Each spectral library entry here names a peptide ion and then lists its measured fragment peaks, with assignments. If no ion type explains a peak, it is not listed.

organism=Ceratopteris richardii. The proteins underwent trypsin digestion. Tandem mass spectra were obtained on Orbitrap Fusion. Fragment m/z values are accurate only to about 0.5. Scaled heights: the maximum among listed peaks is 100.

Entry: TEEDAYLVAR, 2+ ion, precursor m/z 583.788
345.2	22	y3
458.2	33	y4
546.0	29	b5
621.2	34	y5
807.2	24	y7
822.2	20	b7
921.2	37	b8
936.3	100	y8
937.3	53	y8 iso1
Certainty: near certain, 99%

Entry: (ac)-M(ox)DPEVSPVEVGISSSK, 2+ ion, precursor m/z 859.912
408.2	12	y4
531.3	15	b4
578.4	32	y6
630.3	35	b5
708.1	68	y14^2
717.3	35	b6
718.1	10	b6 iso1
756.6	18	y15-H2O^2
765.5	79	y15^2
806.5	18	y8
850.9	42	precursor-H2O^2
1002.5	39	y10
1003.5	25	y10 iso1
1089.6	100	y11
1090.6	44	y11 iso1
1283.6	12	a12
1544.8	15	a15
Certainty: near certain, 99%

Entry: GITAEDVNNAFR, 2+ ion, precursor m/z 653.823
272.0	10	b3
322.1	30	y2
325.0	10	b4-H2O
393.1	16	y3
394.1	5	y3 iso1
454.2	8	b5-H2O
472.0	17	b5
507.1	15	y4
568.8	95	y10^2
587.2	10	b6
621.1	50	y5
622.1	21	y5 iso1
644.4	100	precursor-H2O^2
668.1	10	b7-H2O
669.1	5	b7-H2O iso1
686.1	20	b7
687.2	8	b7 iso1
720.2	18	y6
721.1	8	y6 iso1
783.1	7	b8-NH3
800.1	9	b8
835.2	55	y7
836.2	33	y7 iso1
914.2	10	b9
915.3	4	b9 iso1
964.2	40	y8
965.2	25	y8 iso1
968.2	12	b10-NH3
985.2	21	b10
986.2	7	b10 iso1
1035.2	24	y9
1036.2	14	y9 iso1
1115.3	7	b11-NH3
1132.3	13	b11
1133.2	8	b11 iso1
1136.3	10	y10
Certainty: near certain, 99%